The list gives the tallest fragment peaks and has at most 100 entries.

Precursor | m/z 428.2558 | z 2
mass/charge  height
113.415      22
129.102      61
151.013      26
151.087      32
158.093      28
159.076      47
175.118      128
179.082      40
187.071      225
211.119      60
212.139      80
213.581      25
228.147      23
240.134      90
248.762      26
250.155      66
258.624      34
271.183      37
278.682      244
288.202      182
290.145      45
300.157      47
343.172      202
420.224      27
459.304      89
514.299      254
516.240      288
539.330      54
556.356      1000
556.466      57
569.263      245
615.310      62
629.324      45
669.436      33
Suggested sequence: GEIPGVRK, very likely, 90%
Theoretical neutral mass: 854.4974 Da; Precursor error: -0.4 ppm; Intensity explained: 46%; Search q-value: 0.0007; Species: Eubacterium maltosivorans; Observed mass: 854.497 Da; Residues the ladder does not order: G1-E2, G5-K8
Fragment annotation:
129.102,y1-H2O
159.076,a2
187.071,b2
278.682,y5^2
300.157,b3
459.304,y4
539.330,y5-NH3
556.356,y5
669.436,y6

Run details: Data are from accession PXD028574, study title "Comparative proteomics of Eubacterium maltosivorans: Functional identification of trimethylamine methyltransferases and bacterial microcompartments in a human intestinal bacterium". Sample: Eubacterium maltosivorans. Recorded for this sample: material: cells; medium: basal medium with 2.5 g/L peptone and 2.5 g/L yeast extract; treatment: carnitine; dose: 20 mM; time: late exponential phase. The digestion used trypsin. MS instrument: Orbitrap Exploris 480 | fragmentation: HCD.